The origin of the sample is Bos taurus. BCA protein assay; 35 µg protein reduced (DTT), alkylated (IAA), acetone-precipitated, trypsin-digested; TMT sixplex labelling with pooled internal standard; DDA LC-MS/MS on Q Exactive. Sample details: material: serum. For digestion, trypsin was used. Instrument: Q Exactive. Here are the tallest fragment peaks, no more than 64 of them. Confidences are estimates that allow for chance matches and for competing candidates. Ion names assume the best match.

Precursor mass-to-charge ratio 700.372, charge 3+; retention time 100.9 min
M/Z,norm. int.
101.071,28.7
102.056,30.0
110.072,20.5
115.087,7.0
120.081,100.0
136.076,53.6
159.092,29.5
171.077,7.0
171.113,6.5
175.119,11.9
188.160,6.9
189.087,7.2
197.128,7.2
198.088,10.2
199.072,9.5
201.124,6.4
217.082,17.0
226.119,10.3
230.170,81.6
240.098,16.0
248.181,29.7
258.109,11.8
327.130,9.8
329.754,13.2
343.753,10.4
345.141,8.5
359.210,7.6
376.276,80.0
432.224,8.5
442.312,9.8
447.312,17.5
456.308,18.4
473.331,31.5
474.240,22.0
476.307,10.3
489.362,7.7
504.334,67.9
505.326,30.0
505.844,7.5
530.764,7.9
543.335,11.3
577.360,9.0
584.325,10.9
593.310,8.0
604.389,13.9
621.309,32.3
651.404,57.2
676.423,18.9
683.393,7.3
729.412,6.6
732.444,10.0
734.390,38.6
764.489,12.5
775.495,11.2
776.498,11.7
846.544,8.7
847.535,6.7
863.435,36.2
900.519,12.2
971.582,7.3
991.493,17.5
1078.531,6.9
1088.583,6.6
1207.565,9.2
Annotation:
imm. F 120.081
tag ion 230.170
y1 376.276
y3 504.334
y4 651.404
b4 734.390
b5 863.435
b3 621.309
imm. E 102.056
imm. Q 101.071
b2 474.240
y2 447.312
b6 991.493
internal SE 217.082
internal EQ-H2O 240.098
y5 764.489
internal EQ 258.109
internal EQS-H2O 327.130
internal SE-H2O 199.072
b8 1207.565
internal EQS 345.141
a3 593.310
b1 359.210
internal SE-CO 189.087
b7 1078.531
ID: [+229.1629]-EDFLEQSEQLFGAK[+229.1629]
Match probability: 99%
Backbone bonds with an ion: 13 of 13
Protein: Alpha-2-antiplasmin (SERPINF2, P28800)
Residues: 177-190